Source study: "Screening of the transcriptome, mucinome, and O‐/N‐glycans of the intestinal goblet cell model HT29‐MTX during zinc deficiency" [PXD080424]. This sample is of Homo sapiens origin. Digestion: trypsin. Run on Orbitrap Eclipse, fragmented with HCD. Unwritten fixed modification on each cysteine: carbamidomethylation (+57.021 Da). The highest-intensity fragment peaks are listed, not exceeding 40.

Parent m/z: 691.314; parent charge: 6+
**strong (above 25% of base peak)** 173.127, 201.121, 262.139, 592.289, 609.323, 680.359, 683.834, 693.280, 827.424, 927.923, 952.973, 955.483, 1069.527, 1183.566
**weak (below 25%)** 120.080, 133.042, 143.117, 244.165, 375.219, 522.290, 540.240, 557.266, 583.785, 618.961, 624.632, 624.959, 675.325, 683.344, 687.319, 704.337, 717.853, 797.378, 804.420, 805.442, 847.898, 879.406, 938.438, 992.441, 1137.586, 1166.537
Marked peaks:
y2	244.165
y13++	797.378
y14++	847.898
y15++	927.923
y16++	992.441
b18+++	624.632
b16-H2O++	804.420
a1	133.042
Possible identities:
* CLGPHGEPVKVGHTVGMDCQECTCEAATWTLTCRPK | 0.60
* something else | 0.40
Measured neutral mass: 4141.840 Da